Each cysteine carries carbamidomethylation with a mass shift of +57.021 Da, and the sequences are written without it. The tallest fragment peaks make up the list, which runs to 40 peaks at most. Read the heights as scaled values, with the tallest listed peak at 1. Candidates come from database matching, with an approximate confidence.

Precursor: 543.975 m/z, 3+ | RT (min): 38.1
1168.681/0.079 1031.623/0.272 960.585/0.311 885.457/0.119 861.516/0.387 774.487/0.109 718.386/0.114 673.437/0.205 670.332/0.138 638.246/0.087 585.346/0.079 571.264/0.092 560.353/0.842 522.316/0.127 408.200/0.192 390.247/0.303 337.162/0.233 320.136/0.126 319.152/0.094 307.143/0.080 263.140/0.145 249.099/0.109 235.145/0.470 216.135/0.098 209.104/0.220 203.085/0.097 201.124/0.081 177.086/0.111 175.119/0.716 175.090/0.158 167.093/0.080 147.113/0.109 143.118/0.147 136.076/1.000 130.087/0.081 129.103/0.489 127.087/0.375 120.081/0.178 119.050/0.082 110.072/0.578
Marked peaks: y1 at 175.119, y3 at 390.247, y5 at 560.353, y6 at 673.437, y7 at 774.487, y8 at 861.516, y9 at 960.585, y10 at 1031.623, y11 at 1168.681, b2 at 263.140, b6 at 670.332, a2 at 235.145, internal IS at 201.124, internal HA at 209.104, internal SK at 216.135, internal AQH at 337.162, internal AQHA at 408.200, imm. H at 110.072, imm. Y at 136.076
Putative peptide: VYAQHAVSTLGISKR
Assignment confidence: 99%
Runners-up: none in contention
Modifications: none
Chemical formula: C72H120N22O21
Matched intensity: 68%
Cleavages seen: 10 of 14
Organism: Mus musculus
Observed mass: 1628.903 Da
Stretches of unproven order: V1-Y2, A3-Q4, G11-I12, S13-K14

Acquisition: The sample originates from Mus musculus. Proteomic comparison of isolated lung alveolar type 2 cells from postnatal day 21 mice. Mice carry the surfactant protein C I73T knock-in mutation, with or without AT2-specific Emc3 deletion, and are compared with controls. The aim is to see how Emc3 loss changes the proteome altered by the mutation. Experimental condition: strain: C57BL/6J; material: isolated lung alveolar type 2 cells; genotype: Sftpc I73T knock-in with Emc3 deletion in AT2 cells (I73T/CreERT;Emc3 flox/flox). For digestion, trypsin was used. Recorded with HCD fragmentation (instrument: Q Exactive HF).